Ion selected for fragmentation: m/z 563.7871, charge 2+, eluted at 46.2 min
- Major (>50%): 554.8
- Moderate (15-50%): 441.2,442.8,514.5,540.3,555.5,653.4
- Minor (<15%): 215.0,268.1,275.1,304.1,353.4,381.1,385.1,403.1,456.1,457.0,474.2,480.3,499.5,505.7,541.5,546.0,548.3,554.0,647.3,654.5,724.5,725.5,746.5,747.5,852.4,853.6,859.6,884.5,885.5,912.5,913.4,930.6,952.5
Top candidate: EIC[Carbamidomethyl]AIVHER
Estimated confidence: near certain
Mods: carbamidomethylation on C3 | Precursor error: -0.4 ppm | Explained intensity: 58% | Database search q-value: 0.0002 | Protein: Glycine dehydrogenase (decarboxylating) (gcvP, Q1D7X2) | Residues: 669-677 | Observed mass: 1125.560 Da | Order not fixed by the main ion series: none
Peak labels:
ion	m/z
precursor-H2O++	554.8
y4+	540.3
y7++	442.8
y3+	441.2
y5+	653.4
y7+	884.5
b4-H2O+	456.1
y6+	724.5
b3-H2O+	385.1
b4+	474.2
y7+ isotope	885.5
b8+	952.5
y6+ isotope	725.5
y8++	499.5
y5+ isotope	654.5
y2+	304.1
b3+	403.1

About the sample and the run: Origin (species): Myxococcus xanthus DK 1622. Experimental condition: strain: DK1622; material: colony cells from interaction zone; medium: CTT agar (1.5%); pairing: wild type with wild type (non-boundary); genotype: wild type. Proteins were proteolysed with trypsin. Setup: LTQ Orbitrap Velos, CID. MS2 resolution: low (0.5 m/z tolerance).